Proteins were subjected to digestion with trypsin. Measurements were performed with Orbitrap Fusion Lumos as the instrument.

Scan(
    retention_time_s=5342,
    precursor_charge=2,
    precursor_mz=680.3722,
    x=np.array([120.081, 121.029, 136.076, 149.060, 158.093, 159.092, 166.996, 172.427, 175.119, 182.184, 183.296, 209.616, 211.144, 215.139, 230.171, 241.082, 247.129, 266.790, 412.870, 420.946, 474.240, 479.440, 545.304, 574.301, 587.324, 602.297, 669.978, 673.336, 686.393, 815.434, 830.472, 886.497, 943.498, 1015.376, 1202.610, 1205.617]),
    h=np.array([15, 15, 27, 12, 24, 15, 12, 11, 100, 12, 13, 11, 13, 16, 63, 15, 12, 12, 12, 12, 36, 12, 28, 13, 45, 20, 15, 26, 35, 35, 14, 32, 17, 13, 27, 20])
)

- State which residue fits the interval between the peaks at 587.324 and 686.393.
  The observed gap, 99.069, agrees with the residue mass of valine (V), 99.068.

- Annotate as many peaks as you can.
  158.093 is y1-NH3, 175.119 is y1, 230.171 is whole tag, 474.240 is b2, 545.304 is y4, 587.324 is b3, 686.393 is b4, 815.434 is b5, 886.497 is y7, 943.498 is b6

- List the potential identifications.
  [+229.1629]-EDLVEQLER [0.99]

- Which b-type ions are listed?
  b2, b3, b4, b5 and b6.

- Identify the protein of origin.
  Coiled-coil domain containing 149 (Ccdc149, F6V035), residues 146 to 154.